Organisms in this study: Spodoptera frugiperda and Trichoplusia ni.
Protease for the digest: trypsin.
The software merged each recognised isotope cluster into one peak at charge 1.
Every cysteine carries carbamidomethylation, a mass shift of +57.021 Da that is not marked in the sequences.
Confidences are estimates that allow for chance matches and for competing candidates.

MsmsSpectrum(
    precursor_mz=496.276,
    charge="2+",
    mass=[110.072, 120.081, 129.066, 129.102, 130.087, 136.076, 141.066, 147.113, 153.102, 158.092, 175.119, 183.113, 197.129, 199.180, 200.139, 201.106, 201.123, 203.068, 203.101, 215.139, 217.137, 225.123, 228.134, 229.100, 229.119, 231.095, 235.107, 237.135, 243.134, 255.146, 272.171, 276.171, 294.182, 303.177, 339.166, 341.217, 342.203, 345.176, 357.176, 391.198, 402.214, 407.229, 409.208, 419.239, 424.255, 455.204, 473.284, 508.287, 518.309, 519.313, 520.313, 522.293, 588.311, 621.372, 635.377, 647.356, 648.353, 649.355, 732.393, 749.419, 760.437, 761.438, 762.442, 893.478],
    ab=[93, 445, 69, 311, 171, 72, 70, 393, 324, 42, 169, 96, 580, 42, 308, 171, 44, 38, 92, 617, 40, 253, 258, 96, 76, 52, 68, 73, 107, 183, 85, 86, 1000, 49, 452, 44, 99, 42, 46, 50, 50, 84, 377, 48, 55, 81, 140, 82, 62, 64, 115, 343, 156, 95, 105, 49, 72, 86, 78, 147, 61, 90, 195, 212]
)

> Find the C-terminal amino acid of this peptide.
Lysine, written K.

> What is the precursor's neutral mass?
990.537 Da = 2 × (m/z − 1.00728).

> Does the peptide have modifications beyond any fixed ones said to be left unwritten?
Negative.

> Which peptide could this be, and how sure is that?
1. ELNIIDFK [0.99]

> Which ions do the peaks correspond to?
ion	m/z
y2	294.182
a2	215.139
b3-18	339.166
immonium F	120.081
y1	147.113
y3	409.208
y4	522.293
y1-18	129.102
LN-28 internal	200.139
LN internal	228.134
b2-18	225.123
y1-17	130.087
y6	749.419
b2	243.134
y5	635.377
IID internal	342.203
y2-18	276.171
y6-17	732.393
ID internal	229.119
y3-18	391.198
b3	357.176
ID-28 internal	201.123
LNI internal	341.217

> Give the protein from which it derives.
Zinc finger protein 593 homolog (SFRICE_008974, A0A2H1VTP7, Spodoptera frugiperda), residues 323 to 330; the same sequence is also encoded elsewhere (other genes: 1).

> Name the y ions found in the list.
y1, y2, y3, y4, y5 and y6.